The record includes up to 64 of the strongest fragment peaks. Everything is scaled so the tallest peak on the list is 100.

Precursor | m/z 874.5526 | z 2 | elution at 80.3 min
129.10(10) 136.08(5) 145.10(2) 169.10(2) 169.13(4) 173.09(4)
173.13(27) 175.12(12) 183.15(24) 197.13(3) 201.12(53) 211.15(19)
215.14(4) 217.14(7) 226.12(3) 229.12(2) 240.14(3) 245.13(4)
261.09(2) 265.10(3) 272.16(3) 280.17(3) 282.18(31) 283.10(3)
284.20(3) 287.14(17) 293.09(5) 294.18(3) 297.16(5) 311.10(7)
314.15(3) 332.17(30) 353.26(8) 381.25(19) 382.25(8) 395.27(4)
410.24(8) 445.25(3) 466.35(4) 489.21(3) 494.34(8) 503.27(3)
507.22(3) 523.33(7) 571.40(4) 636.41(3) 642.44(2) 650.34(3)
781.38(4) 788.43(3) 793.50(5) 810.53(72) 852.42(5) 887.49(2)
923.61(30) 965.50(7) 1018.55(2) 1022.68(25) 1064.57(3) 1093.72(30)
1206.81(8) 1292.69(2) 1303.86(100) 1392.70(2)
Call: SLMLPIAVLPAAGILLR
Probability correct: 0.99
Modified residues: none | Chemical formula: C82H146N20O19S | Intensity explained: 79% | Protein match: PTS system, glucose-specific IIBC component (MSMEG_2116, A0QU86) | Location: 30-46
Assignments:
169.10  int PA
173.13  a2
175.12  y1
183.15  int LP-CO
201.12  b2
211.15  int LP
217.14  int LM-CO
240.14  int PAA
245.13  int LM
282.18  int PIA
284.20  int IAV
297.16  int PAAG
314.15  b3-H2O
332.17  b3
381.25  int PIAV
395.27  int LPIA
410.24  int PAAGI
445.25  b4
494.34  int PIAVL
523.33  int PAAGIL
571.40  y5
642.44  y6
793.50  y8-NH3
810.53  y8
923.61  y9
1022.68  y10
1093.72  y11
1206.81  y12
1303.86  y13

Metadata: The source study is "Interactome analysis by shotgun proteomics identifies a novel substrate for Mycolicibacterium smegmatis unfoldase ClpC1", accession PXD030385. In terms of species, the sample is from Mycolicibacterium smegmatis MC2 155. Conditions of this sample: strain: MC2155; treatment: anti-FLAG co-immunoprecipitation. The peptides come from proteins digested with trypsin. Instrument = Q Exactive.